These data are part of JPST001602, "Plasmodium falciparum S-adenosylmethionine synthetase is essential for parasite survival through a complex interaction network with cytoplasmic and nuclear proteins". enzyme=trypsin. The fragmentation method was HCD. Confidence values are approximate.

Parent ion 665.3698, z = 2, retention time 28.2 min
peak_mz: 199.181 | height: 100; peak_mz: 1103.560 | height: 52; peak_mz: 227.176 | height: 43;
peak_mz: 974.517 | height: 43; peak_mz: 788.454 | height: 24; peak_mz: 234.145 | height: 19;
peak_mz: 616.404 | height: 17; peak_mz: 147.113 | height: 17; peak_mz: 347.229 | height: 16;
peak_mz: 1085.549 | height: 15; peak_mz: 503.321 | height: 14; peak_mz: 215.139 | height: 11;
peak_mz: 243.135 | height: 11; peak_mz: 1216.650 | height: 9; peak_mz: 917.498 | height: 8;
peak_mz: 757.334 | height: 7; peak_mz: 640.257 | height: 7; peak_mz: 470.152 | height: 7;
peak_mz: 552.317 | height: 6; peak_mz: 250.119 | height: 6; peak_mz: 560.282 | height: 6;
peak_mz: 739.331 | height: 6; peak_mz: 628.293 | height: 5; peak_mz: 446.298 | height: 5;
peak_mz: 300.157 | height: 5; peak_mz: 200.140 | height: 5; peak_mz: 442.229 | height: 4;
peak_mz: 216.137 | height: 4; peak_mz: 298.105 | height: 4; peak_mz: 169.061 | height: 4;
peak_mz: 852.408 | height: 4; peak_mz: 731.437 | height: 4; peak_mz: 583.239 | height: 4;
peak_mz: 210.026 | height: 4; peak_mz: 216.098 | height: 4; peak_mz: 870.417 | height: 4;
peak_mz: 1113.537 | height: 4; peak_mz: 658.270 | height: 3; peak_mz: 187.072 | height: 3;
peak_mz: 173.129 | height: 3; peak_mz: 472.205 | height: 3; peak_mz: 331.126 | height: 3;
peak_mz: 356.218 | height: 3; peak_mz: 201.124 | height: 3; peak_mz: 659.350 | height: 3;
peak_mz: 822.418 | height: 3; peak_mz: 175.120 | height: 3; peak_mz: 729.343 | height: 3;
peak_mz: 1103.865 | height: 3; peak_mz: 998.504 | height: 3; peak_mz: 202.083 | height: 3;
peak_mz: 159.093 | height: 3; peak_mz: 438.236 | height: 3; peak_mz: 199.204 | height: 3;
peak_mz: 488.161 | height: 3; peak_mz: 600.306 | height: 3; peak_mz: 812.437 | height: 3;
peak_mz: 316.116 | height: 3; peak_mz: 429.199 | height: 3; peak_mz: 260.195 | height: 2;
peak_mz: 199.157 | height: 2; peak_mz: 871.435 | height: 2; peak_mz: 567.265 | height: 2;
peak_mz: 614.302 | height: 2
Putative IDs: {"ILEGEGDLGVISK": 0.99}
Modifications: none
Monoisotopic mass: 1328.7187 Da
Backbone bonds with an ion: 12 of 12
Precursor neutral mass: 1328.725 Da
Order not shown by the fragments: none
Fragment matches: 147.11 [y1]; 234.15 [y2]; 347.23 [y3]; 446.30 [y4]; 503.32 [y5]; 616.40 [y6]; 731.44 [y7]; 788.45 [y8]; 917.50 [y9]; 974.52 [y10]; 1103.56 [y11]; 1216.65 [y12]; 227.18 [b2]; 356.22 [b3]; 216.14 [y2-H2O]; 1085.55 [y11-H2O]; 199.18 [a2]; 169.06 [int EG-H2O]; 173.13 [int IS-CO]; 187.07 [int EG]; 201.12 [int IS]; 215.14 [int LE-CO]; 243.14 [int LE]; 298.11 [int EGE-H2O]; 300.16 [int LEG]; 316.12 [int EGE]; 429.20 [int LEGE]